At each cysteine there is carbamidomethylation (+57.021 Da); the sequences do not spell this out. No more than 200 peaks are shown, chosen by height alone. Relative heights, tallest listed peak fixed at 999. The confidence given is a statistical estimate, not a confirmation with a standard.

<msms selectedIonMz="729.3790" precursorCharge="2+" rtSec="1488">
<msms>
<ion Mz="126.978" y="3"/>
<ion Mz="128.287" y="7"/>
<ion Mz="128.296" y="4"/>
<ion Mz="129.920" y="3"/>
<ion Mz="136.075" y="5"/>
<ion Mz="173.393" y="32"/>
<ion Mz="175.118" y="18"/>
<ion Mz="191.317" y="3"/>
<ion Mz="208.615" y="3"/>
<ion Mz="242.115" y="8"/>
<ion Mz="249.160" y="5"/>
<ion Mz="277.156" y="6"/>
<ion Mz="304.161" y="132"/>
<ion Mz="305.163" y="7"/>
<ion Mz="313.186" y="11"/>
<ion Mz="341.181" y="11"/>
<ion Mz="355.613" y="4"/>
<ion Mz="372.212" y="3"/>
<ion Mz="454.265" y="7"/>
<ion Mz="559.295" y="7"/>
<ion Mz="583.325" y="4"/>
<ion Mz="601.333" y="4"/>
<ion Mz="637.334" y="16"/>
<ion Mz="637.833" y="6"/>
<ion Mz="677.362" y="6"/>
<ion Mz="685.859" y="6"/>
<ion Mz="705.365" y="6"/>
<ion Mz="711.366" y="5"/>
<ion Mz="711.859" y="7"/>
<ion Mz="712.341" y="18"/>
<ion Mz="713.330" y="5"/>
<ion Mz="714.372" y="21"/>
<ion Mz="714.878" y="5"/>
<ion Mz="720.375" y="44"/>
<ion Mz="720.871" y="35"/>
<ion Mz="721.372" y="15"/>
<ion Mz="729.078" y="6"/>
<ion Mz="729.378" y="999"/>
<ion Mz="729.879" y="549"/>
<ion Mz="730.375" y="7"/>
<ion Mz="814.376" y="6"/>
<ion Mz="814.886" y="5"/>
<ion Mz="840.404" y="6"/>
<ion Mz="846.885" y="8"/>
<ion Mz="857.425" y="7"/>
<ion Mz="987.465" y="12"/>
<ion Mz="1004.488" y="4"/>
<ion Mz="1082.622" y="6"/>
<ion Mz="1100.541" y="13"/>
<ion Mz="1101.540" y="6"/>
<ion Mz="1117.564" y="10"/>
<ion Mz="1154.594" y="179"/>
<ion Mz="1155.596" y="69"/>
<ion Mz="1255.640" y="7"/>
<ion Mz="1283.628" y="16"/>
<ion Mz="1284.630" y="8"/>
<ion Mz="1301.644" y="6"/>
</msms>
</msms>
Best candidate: SPGVLFQPGRDQ[Deamidated]R, 0.99
Modifications: deamidation on Q12; Monoisotopic mass: 1456.7423 Da; Precursor mass error: +0.8 ppm; Cleavages seen: 8 of 12; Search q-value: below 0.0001; Precursor neutral mass: 1456.743 Da; Order taken from the database: Q7-D11
Peak identities: [(175.12, "y_1"), (242.12, "b_3"), (304.16, "y_2"), (305.16, "y_2 isotope"), (313.19, "a_4"), (341.18, "b_4"), (454.27, "b_5"), (559.30, "y_9^2+"), (583.33, "b_6-H2O"), (601.33, "b_6"), (637.33, "y_11^2+"), (637.83, "y_11^2+ isotope"), (685.86, "y_12^2+"), (712.34, "y_6-NH3"), (720.38, "p-H2O^2+"), (720.87, "p-H2O^2+ isotope"), (721.37, "p-H2O^2+ 2nd isotope"), (729.38, "p^2+"), (729.88, "p^2+ isotope"), (730.38, "p^2+ 2nd isotope"), (857.43, "y_7"), (987.47, "y_8-NH3"), (1004.49, "y_8"), (1100.54, "y_9-NH3"), (1101.54, "y_9-NH3 isotope"), (1117.56, "y_9"), (1154.59, "b_11"), (1155.60, "b_11 isotope"), (1255.64, "y_11-H2O"), (1283.63, "b_12"), (1284.63, "b_12 isotope")]

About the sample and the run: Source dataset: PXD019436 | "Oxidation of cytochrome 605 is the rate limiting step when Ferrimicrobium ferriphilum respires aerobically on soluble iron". The specimen is from Ferrimicrobium acidiphilum DSM 19497. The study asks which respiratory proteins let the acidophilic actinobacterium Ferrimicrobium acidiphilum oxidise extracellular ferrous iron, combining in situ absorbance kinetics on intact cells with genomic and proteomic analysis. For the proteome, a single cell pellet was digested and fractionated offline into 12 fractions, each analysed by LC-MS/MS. The sample: run type: fraction series; strain: DSM 19497; material: cells; fraction: basic reverse phase fraction 08. Cleavage enzyme: trypsin. The instrument was Orbitrap Fusion, and the fragmentation method was HCD.